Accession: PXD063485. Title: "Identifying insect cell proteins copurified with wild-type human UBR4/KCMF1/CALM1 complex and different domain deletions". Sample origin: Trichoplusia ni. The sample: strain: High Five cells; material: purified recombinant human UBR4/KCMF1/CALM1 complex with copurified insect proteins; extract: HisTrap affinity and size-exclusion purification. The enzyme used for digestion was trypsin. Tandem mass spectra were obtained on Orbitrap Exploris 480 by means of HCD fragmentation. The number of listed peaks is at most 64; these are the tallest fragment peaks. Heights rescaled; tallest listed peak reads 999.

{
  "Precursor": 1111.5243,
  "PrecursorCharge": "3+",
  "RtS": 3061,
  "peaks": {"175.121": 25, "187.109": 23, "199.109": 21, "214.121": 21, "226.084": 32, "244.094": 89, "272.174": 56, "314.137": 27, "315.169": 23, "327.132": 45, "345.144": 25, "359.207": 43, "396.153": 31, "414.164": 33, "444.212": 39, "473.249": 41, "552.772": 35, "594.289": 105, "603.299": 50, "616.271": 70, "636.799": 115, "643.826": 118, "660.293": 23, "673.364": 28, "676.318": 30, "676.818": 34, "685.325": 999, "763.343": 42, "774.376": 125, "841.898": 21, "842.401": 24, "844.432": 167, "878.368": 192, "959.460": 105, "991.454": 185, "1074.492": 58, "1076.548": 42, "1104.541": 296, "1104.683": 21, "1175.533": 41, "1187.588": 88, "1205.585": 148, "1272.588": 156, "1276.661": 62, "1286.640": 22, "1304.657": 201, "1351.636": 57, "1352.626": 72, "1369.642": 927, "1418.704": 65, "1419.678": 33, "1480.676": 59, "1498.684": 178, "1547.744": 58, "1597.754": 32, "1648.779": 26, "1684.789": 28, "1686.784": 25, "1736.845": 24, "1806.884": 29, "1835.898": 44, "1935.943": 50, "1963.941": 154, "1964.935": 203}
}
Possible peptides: {"RDNTEFDLLTVNETSVEPPTDDGNSINSPR": 0.99}
Modifications: none | Chemical formula: C138H218N40O56 | Precursor error: +2.1 ppm | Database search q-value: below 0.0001 | From protein: Eukaryotic translation initiation factor 3 subunit D (LOC113492047, A0A7E5VA16) | Taxon: Trichoplusia ni | Measured neutral mass: 3331.551 Da
Identified fragments: [(175.121, "y1"), (272.174, "y2"), (359.207, "y3"), (473.249, "y4"), (673.364, "y6"), (844.432, "y8"), (959.460, "y9"), (1074.492, "y10"), (1175.533, "y11"), (1272.588, "y12"), (636.799, "y12^2"), (1369.642, "y13"), (685.325, "y13^2"), (1498.684, "y14"), (1597.754, "y15"), (1684.789, "y16"), (616.271, "b5"), (763.343, "b6"), (878.368, "b7"), (991.454, "b8"), (1104.541, "b9"), (552.772, "b9^2"), (1205.585, "b10"), (603.299, "b10^2"), (1304.657, "b11"), (1418.704, "b12"), (1547.744, "b13"), (774.376, "b13^2"), (1648.779, "b14"), (1963.941, "b17"), (1351.636, "y13-18"), (1352.626, "y13-17"), (676.318, "y13-18^2"), (676.818, "y13-17^2"), (1480.676, "y14-18"), (1187.588, "b10-18"), (594.289, "b10-18^2"), (1286.640, "b11-18"), (643.826, "b11-18^2"), (1076.548, "a9"), (1276.661, "a11"), (1935.943, "a17"), (187.109, "internal-SV"), (199.109, "internal-PT"), (214.121, "internal-VN"), (226.084, "internal-NE-18"), (244.094, "internal-NE"), (314.137, "internal-PTD"), (315.169, "internal-TVN"), (327.132, "internal-NTE-18"), (345.144, "internal-NTE"), (444.212, "internal-TVNE"), (1964.935, "b17 iso1")]